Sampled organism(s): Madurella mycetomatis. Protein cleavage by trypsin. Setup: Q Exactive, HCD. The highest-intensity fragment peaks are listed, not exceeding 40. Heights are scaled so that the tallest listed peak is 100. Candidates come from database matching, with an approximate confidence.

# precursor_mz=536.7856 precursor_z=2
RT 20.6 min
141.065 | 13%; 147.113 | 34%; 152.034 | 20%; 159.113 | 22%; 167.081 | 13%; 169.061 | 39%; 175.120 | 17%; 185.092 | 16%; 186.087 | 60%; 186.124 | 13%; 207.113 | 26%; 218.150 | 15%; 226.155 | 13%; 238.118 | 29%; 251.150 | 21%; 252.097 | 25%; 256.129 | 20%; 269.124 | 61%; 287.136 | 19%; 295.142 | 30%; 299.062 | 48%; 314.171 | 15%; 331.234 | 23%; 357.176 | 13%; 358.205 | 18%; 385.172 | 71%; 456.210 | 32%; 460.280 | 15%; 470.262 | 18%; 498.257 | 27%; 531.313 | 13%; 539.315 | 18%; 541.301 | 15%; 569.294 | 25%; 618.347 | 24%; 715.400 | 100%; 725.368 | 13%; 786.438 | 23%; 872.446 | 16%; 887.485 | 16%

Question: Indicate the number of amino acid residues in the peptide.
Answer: The peptide is 11 residues long.

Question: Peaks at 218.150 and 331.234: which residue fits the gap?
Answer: They sit 113.084 apart, and that matches leucine or isoleucine (L/I) (residue mass 113.084).

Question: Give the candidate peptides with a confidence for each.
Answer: GQTAPSAELAK
Reliability: 0.99
Next best: nothing close

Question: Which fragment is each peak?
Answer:
147.113  y1+
218.150  y2+
331.234  y3+
460.280  y4+
531.313  y5+
618.347  y6+
715.400  y7+
358.205  y7++
786.438  y8+
887.485  y9+
186.087  b2+
287.136  b3+
169.061  b2-NH3+
269.124  b3-H2O+
167.081  internal PS-H2O
185.092  internal PS
238.118  internal APS-H2O
256.129  internal APS
314.171  internal AEL
357.176  internal TAPS
385.172  internal PSAE
498.257  internal PSAEL
569.294  internal PSAELA

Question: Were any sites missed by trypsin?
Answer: None.

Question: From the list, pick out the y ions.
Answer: y1, y2, y3, y4, y5, y6, y7, y8 and y9.